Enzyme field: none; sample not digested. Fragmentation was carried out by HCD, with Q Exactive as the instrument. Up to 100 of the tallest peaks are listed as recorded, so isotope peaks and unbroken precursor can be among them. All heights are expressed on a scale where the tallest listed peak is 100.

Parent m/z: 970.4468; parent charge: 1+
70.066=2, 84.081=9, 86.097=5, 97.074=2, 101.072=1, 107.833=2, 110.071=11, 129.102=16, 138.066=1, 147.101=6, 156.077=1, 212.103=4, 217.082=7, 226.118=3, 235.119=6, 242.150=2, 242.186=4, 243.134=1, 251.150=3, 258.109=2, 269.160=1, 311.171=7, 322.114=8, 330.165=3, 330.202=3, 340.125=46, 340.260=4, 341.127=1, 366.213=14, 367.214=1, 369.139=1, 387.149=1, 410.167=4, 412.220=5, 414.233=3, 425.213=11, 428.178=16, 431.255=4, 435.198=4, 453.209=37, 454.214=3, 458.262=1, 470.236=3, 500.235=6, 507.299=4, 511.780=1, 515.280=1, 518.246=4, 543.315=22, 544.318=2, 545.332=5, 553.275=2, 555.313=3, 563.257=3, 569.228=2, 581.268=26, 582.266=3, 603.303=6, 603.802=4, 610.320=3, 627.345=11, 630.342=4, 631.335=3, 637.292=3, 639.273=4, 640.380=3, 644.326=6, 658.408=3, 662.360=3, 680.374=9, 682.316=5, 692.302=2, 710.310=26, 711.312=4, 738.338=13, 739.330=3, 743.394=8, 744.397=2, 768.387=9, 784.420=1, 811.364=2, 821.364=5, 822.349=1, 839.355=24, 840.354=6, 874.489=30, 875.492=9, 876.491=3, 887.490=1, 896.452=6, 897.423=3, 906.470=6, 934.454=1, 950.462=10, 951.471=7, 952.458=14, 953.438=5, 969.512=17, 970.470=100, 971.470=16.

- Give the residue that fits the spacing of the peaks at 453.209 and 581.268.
  Here the gap is 128.059, a match for glutamine (Q) with its residue mass of 128.059.

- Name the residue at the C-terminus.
  Leucine or isoleucine, i.e. L/I.

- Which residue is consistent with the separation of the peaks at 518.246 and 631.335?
  Difference 113.089, in line with leucine or isoleucine (L/I) (residue mass 113.084).

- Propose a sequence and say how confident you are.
  SDHIQEEL
Confidence: 0.99

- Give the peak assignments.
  {"86.097": "L/I immonium", "101.072": "Q immonium", "110.071": "H immonium", "243.134": "y2-H2O", "340.125": "b3", "341.127": "b3 M+1", "369.139": "internal QEE-H2O", "387.149": "internal QEE", "425.213": "a4", "435.198": "b4-H2O", "453.209": "b4", "454.214": "b4 M+1", "500.235": "y4-H2O", "518.246": "y4", "553.275": "a5", "563.257": "b5-H2O", "581.268": "b5", "582.266": "b5 M+1", "631.335": "y5", "682.316": "a6", "692.302": "b6-H2O", "710.310": "b6", "711.312": "b6 M+1", "768.387": "y6", "839.355": "b7", "840.354": "b7 M+1"}

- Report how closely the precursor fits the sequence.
  With a calculated m/z of 970.4476, the error comes to -0.8 ppm.

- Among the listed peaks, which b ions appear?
  b3, b4, b5, b6 and b7.